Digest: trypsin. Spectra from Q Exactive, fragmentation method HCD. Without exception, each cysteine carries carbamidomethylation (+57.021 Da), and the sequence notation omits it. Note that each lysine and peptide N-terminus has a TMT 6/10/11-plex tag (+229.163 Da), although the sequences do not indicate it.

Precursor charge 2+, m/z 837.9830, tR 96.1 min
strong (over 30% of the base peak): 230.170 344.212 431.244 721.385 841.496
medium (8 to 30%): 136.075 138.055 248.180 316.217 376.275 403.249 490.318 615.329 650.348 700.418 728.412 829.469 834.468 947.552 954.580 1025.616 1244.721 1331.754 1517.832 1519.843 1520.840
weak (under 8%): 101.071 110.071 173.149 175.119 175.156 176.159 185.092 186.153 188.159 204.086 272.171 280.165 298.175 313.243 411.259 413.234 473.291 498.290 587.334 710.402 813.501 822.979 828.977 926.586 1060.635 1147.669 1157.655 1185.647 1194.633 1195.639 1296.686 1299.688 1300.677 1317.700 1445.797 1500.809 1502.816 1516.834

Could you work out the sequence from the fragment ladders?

The precursor ion at m/z 837.9830 carries charge 2+, so its neutral mass is 1673.951 Da.

Start at 19.018 (water plus a proton) and follow the y series from the C-terminus:
y1 376.275: +357.257 = K(+229.16)
y2 490.318: +114.043 = N
y3 650.348: +160.030 = C(+57.02)
y4 721.385: +71.037 = A
y5 834.468: +113.083 = L/I
y6 947.552: +113.084 = L/I
y7 1060.635: +113.083 = L/I
y8 1147.669: +87.034 = S
y9 1244.721: +97.052 = P
y10 1331.754: +87.033 = S
From the last y ion to the intact peptide (MH+): 343.20 = N with the terminal +229.16

b series, read from the N-terminus, starting from a proton (1.007):
b1 344.212: +343.205 = N with the terminal +229.16
b2 431.244: +87.032 = S
b4 615.329: +184.085 = a gap that could be P + S
b5 728.412: +113.083 = L/I
b6 841.496: +113.084 = L/I
b7 954.580: +113.084 = L/I
b8 1025.616: +71.036 = A
b9 1185.647: +160.031 = C(+57.02)
b10 1299.688: +114.041 = N
Step from the final b ion to the whole peptide (MH+ - H2O): 357.26 = K(+229.16)

The spectrum matches NSPSLLIACNK, whose calculated mass is 1673.954 Da. Caveat: nothing in these steps tells L from I.

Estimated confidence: very strong, 99%
Explained peaks: int. SP 185.092, tag ion 230.170, int. PSL-18 280.165, int. PSL 298.175, a1 316.217, b1 344.212, y1 376.275, a2 403.249, int. PSLL 411.259, b2-18 413.234, b2 431.244, y2-17 473.291, y2 490.318, a4 587.334, b4 615.329, y3 650.348, a5 700.418, b5-18 710.402, y4 721.385, b5 728.412, a6 813.501, p-18(2+) 828.977, p-17(2+) 829.469, y5 834.468, b6 841.496, a7 926.586, y6 947.552, b7 954.580, b8 1025.616, y7 1060.635, y8 1147.669, a9 1157.655, b9 1185.647, y9 1244.721, b10 1299.688, y10 1331.754